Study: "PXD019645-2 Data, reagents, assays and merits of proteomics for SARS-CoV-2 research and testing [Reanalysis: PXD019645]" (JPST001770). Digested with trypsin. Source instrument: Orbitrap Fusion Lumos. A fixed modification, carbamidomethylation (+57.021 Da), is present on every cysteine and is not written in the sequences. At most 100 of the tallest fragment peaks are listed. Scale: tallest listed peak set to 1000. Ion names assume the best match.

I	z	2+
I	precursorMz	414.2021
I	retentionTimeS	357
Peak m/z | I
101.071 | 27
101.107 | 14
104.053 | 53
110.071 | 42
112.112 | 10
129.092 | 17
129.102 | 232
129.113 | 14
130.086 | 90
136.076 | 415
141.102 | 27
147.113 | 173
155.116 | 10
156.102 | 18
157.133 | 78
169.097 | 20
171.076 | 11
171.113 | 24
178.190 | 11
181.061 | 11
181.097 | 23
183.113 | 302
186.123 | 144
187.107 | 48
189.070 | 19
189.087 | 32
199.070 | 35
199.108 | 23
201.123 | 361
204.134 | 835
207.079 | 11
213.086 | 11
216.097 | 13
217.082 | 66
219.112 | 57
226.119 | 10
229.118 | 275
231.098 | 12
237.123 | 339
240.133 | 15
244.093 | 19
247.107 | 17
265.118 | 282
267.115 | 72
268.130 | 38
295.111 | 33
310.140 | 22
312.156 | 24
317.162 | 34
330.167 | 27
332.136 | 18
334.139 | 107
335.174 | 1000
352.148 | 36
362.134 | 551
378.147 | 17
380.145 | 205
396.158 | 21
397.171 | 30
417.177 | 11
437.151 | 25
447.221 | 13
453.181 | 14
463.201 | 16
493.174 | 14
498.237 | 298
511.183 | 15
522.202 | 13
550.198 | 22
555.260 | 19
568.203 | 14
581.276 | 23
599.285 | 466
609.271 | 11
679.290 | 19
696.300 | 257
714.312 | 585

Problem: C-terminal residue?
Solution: Lysine (K)

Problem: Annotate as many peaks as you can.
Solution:
m/z 147.113: y1
m/z 204.134: y2
m/z 335.174: y3
m/z 498.237: y4
m/z 599.285: y5
m/z 714.312: y6
m/z 229.118: b2
m/z 330.167: b3
m/z 129.102: y1-H2O
m/z 130.086: y1-NH3
m/z 186.123: y2-H2O
m/z 187.107: y2-NH3
m/z 317.162: y3-H2O
m/z 581.276: y5-H2O
m/z 696.300: y6-H2O
m/z 312.156: b3-H2O
m/z 201.123: a2
m/z 189.070: internal-MG
m/z 189.087: internal-DT-CO
m/z 199.070: internal-DT-H2O
m/z 217.082: internal-DT
m/z 237.123: internal-TY-CO
m/z 247.107: internal-TY-H2O
m/z 265.118: internal-TY
m/z 267.115: internal-YM-CO
m/z 295.111: internal-YM
m/z 362.134: internal-DTY-H2O
m/z 378.147: internal-TYM-H2O
m/z 380.145: internal-DTY
m/z 396.158: internal-TYM
m/z 453.181: internal-TYMG
m/z 511.183: internal-DTYM
m/z 101.107: imm K
m/z 104.053: imm M
m/z 136.076: imm Y

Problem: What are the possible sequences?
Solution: LDTYMGK - very strong

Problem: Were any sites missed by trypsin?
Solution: Count: 0.

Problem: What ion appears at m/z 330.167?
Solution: m/z 330.167 is b3: the first 3 residues (LDT), charge 1+.